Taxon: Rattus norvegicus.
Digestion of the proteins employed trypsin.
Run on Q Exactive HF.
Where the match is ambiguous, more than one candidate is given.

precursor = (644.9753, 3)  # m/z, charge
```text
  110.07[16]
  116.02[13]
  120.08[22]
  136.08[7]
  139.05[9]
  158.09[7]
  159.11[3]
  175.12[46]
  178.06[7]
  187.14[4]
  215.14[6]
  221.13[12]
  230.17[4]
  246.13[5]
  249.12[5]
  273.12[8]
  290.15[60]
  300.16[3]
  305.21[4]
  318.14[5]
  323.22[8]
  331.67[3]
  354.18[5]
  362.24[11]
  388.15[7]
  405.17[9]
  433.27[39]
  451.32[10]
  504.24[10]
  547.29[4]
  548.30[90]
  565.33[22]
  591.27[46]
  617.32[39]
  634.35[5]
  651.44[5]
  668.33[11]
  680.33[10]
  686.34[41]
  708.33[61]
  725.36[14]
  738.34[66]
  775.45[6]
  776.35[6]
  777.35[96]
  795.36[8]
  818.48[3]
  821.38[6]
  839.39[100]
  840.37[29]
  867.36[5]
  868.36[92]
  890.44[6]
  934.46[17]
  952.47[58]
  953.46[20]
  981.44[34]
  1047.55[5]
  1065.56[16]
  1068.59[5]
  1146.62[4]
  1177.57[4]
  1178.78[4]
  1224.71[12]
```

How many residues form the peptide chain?
Peptide length = 14 residues.

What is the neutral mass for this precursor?
Mass (neutral) 1931.904 Da, computed as (m/z − 1.00728) × 3.

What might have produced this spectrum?
(+304.21)-GADC(+57.02)C(+57.02)LLTFSVDDR
How sure: very high, 99%

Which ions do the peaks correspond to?
y7 = 839.39 | b5 = 868.36 | b3 = 548.30 | y6 = 738.34 | b4 = 708.33 | y2 = 290.15 | y8 = 952.47 | y1 = 175.12 | y5 = 591.27 | b2 = 433.27 | b6 = 981.44 | a5 = 840.37 | Imm-F = 120.08 | y8-H2O = 934.46 | y9 = 1065.56 | int TF-CO = 221.13 | b1 = 362.24 | a4 = 680.33 | y4 = 504.24 | y3 = 405.17 | y2-NH3 = 273.12 | y3-NH3 = 388.15 | y1-NH3 = 158.09 | y7-H2O = 821.38 | int LT = 215.14 | y9-H2O = 1047.55 | int TF = 249.12 | whole tag = 305.21 | b8-H2O = 1177.57 | int LT-CO = 187.14

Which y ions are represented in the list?
y1, y2, y3, y4, y5, y6, y7, y8 and y9.

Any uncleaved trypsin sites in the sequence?
No missed cleavages.

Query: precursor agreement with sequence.
m/z calculated: 644.9753. Resulting error: -0.1 ppm.